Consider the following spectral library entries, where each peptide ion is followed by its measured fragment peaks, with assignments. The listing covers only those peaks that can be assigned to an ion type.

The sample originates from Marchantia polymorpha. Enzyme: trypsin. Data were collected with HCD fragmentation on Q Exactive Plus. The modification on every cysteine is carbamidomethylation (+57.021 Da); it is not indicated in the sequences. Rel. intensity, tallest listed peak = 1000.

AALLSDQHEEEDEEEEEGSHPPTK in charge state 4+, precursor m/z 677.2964
{442.265, 1000} y4
{115.087, 582} a2
{143.081, 531} b2
{256.165, 523} b3
{817.671, 512} y21^3+
{779.978, 447} y20^3+
{723.377, 392} y7
{102.055, 372} E immonium
{199.180, 372} internal-LL-CO
{110.072, 287} H immonium
{852.426, 248} y8
{981.459, 238} y9
{855.699, 216} y22^3+ isotope
{129.102, 188} y1-H2O
{157.134, 188} internal-AL-CO
{1110.493, 174} y10
{259.092, 164} internal-EE
{227.175, 162} internal-LL
{1004.395, 159} y17^2+
{147.112, 152} y1
{345.212, 150} y3
{1169.455, 127} y20^2+
{201.122, 124} internal-LS
{241.081, 117} internal-EE-H2O
{706.353, 97} y7-NH3
{855.367, 96} y22^3+
{185.128, 86} internal-AL
{424.253, 86} y4-H2O
{353.680, 79} y7-NH3^2+
{546.750, 78} y10-H2O^2+
{362.192, 76} y7^2+
{579.325, 75} y5
{417.708, 73} y8-H2O^2+
{935.866, 72} y16^2+
{482.228, 68} y9-H2O^2+
{963.448, 68} y9-H2O
{620.271, 67} y11^2+
{101.071, 64} Q immonium
Match confidence: almost certain, 99%

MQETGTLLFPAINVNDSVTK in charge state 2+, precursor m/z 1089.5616
{1157.613, 1000} y11
{1304.679, 534} y12
{1417.764, 277} y13
{876.440, 145} y8
{260.105, 131} b2
{1530.848, 93} y14
{743.333, 91} b7-H2O
{389.147, 78} b3
{856.427, 78} b8-H2O
{1003.492, 74} b9-H2O
{104.053, 69} M immonium
{761.341, 67} b7
{1021.491, 63} b9
{663.336, 61} y6
{874.425, 61} b8
{129.102, 57} y1-H2O
{762.401, 52} y7
{147.112, 50} y1
{248.161, 50} y2
{258.108, 48} internal-QE
{630.258, 39} b6-H2O
{648.265, 38} b6
Match confidence: almost certain, 99%

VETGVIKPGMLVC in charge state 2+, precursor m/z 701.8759
{179.048, 1000} y1
{229.118, 503} b2
{201.123, 458} a2
{676.313, 339} y6
{278.116, 313} y2
{917.493, 216} y8
{1174.629, 203} y11
{804.407, 200} y7
{498.274, 176} internal-PGMLV
{399.205, 150} internal-PGML
{133.043, 136} C(cam) immonium
{258.145, 133} internal-TGV
{1073.582, 128} y10
{387.186, 124} b4
{486.253, 120} b5
{1125.632, 106} b11
{369.176, 103} b4-H2O
{458.260, 76} a5
{330.165, 72} b3
{102.055, 67} E immonium
{468.246, 61} b5-H2O
{242.186, 60} internal-IK
{599.339, 50} b6
{1224.696, 50} b12
{286.120, 49} internal-PGM
{414.214, 48} internal-KPGM
{1012.542, 48} b10
{581.333, 46} b6-H2O
{554.313, 43} b11-H2O^2+
{500.271, 43} y9-NH3^2+
{1107.611, 35} b11-H2O
Match confidence: almost certain, 99%

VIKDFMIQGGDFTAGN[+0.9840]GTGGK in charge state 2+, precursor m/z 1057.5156
{129.102, 1000} y1-H2O
{419.224, 867} y5
{1139.493, 806} y13
{951.434, 521} y19^2+
{591.270, 498} y7
{1250.525, 458} y14-NH3
{1380.631, 442} y15
{456.281, 378} b4
{534.249, 361} y6
{1267.548, 348} y14
{763.362, 290} y9
{847.468, 290} b7
{910.429, 284} y10
{662.308, 278} y8
{734.388, 275} b6
{1511.685, 231} y16
{603.348, 225} b5
{185.164, 224} a2
{1082.476, 205} y12
{1048.513, 202} prec-H2O^2+
{975.538, 195} b8
{394.140, 194} internal-DFM
{261.154, 184} y3
{1658.729, 168} y17
{1773.770, 160} y18
{244.128, 159} y3-NH3
{362.203, 156} y4
{1695.805, 150} b16
{522.237, 148} internal-KDFM
{1249.541, 146} y14-H2O
{575.353, 109} a5
{357.213, 107} internal-IKD
{507.228, 99} internal-DFMI
{1121.482, 95} y13-H2O
{1204.593, 92} b11
{942.928, 92} y19-NH3^2+
{147.113, 84} y1
{1025.453, 79} y11
{204.134, 79} y2
{401.215, 76} y5-H2O
{213.159, 75} b2
{341.253, 64} b3
{1007.970, 63} y20^2+
{1523.746, 62} b14
{516.242, 61} y6-H2O
{130.086, 59} y1-NH3
{263.103, 55} internal-DF
{573.259, 52} y7-H2O
Match confidence: almost certain, 99%